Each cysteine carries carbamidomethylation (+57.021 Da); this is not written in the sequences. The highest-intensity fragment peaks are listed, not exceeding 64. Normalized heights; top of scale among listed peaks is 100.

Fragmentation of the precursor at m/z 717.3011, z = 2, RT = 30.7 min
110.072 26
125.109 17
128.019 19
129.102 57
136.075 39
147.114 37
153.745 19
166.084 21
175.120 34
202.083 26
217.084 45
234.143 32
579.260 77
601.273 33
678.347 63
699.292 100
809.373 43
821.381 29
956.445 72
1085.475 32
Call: SNM(ox)EFMVSEESK [very high]
Chemical formula: C58H92N14O24S2
Mass error: +1.8 ppm
Intensity explained: 46%
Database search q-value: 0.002
What each peak is: 579.26 is y5 | 956.45 is y8 | 129.10 is y1-H2O | 809.37 is y7 | 147.11 is y1 | 1085.48 is y9 | 234.14 is y2 | 202.08 is b2

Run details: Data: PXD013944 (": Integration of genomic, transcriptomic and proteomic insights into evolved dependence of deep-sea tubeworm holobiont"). Experimental condition: organism: Paraescarpia echinospica with endosymbiont; material: trophosome; setting: deep-sea cold seep. The sample was digested using trypsin. Acquired on LTQ Orbitrap.